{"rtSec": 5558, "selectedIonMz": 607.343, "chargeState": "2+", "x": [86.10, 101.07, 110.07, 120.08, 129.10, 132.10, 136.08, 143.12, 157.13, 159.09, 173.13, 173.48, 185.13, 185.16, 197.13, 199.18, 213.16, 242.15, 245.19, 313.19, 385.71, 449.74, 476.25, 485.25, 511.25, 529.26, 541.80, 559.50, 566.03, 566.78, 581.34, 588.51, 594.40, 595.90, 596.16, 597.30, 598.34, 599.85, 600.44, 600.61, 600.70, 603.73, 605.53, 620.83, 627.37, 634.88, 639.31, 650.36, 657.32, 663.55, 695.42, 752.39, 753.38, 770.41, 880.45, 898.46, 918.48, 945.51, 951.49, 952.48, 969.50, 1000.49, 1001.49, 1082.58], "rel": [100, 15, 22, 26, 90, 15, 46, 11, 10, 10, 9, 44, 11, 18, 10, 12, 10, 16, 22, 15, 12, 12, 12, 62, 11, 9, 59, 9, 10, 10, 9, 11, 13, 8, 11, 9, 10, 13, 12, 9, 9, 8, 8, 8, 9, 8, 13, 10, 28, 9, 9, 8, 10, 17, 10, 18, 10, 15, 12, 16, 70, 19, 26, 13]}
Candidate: QLASEQLQALL
Match probability: 99%
PTMs: none | Monoisotopic mass: 1212.6714 Da | Share of listed intensity explained: 36% | Cleavages seen: 8 of 10 | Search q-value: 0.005 | Protein match: Protein mono-ADP-ribosyltransferase PARP4 (PARP4, Q9UKK3) | Organism: Homo sapiens | Neutral mass: 1212.671 Da
Peak assignments: immonium L/I (86.10), b9 (969.50), b6 (657.32), y2 (245.19), b8 (898.46), b7 (770.41), b2 (242.15), b9-NH3 (952.48), y1 (132.10), a1 (101.07), b3 (313.19), b10 (1082.58), b6-H2O (639.31), b9-H2O (951.49), b5-H2O (511.25), prec-H2O++ (598.34), b7-NH3 (753.38), b8-H2O (880.45), b5 (529.26), b7-H2O (752.39)

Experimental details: The sample was prepared from Homo sapiens. Sample details: run type: fraction series; strain: SK-N-MC expressing HLA-A*02:01; material: cells; health: Ewing sarcoma; treatment: interferon gamma; dose: 100 IU/mL; time: 24 h; extract: HLA class I peptides (bb7.2 immunoprecipitation); fraction: 8. Digestion: none; peptides measured without protease treatment. Fragment spectra were generated by HCD and measured on Orbitrap Fusion.